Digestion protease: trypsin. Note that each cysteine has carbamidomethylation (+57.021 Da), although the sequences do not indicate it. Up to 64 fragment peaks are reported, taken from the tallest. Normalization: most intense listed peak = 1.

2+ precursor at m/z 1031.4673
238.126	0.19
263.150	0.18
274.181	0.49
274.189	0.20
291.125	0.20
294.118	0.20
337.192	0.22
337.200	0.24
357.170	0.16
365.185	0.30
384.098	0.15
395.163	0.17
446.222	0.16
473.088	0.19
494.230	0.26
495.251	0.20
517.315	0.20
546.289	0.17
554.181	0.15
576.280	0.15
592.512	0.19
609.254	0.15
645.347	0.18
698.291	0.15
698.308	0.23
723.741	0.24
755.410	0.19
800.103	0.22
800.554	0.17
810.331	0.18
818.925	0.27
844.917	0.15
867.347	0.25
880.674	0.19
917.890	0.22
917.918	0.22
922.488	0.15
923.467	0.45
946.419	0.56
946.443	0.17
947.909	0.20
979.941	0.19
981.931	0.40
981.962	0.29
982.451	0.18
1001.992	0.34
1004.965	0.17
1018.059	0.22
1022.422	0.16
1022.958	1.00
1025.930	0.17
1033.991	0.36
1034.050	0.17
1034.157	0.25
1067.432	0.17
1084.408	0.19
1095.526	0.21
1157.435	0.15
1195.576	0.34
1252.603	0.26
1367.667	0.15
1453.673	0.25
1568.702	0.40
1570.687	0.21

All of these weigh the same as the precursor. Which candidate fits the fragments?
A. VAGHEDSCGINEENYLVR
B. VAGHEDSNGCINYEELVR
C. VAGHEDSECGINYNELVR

Answer: B
How many b and y ions does each candidate match? 8 for A, 13 for B and 8 for C.

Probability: 0.99
Assignments: 274.189 = y2+, 494.230 = b5+, 609.254 = b6+, 645.347 = y5+, 810.331 = b8+, 867.347 = b9+, 917.918 = y15++, 946.419 = y16++, 981.931 = y17++, 1022.958 = precursor-NH3++, 1195.576 = y9+, 1252.603 = y10+, 1453.673 = y12+, 1568.702 = y13+